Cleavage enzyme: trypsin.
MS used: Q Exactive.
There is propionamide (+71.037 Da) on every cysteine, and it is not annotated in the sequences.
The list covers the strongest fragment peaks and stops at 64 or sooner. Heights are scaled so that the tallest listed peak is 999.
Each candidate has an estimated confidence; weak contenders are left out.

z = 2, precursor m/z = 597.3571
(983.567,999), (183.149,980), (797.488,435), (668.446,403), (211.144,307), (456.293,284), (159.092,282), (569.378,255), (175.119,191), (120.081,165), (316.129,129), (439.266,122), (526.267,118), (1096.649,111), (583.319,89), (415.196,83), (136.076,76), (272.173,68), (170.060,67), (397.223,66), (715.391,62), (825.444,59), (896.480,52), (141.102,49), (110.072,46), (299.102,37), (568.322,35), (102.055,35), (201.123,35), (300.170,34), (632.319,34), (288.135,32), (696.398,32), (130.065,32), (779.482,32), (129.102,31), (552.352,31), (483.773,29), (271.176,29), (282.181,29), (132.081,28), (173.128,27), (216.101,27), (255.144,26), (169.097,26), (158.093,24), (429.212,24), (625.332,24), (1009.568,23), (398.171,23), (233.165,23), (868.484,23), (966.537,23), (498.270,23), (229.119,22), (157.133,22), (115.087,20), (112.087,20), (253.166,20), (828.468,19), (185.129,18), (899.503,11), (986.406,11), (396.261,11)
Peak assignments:
- 175.119: y1
- 456.293: y4
- 569.378: y5
- 668.446: y6
- 797.488: y7
- 983.567: y8
- 1096.649: y9
- 211.144: b2
- 397.223: b3
- 526.267: b4
- 625.332: b5
- 158.093: y1-17
- 271.176: y2-17
- 439.266: y4-17
- 552.352: y5-17
- 779.482: y7-18
- 966.537: y8-17
- 483.773: y8-17^2+
- 183.149: a2
- 498.270: a4
- 141.102: int(PA-28)
- 157.133: int(AL-28)
- 169.097: int(PA)
- 185.129: int(AL)
- 201.123: int(EV-28)
- 229.119: int(EV)
- 272.173: int(IW-28)
- 282.181: int(LPA)
- 288.135: int(WE-28)
- 300.170: int(IW)
- 316.129: int(WE)
- 415.196: int(WEV)
- 429.212: int(IWE)
- 102.055: E immonium
- 112.087: R-17 immonium
- 159.092: W immonium
Proposed peptide: PIWEVLPALR [near certain]
Modifications: none
Molecular formula: C58H92N14O13
Precursor mass error: +2.4 ppm
Bonds covered: 7 of 9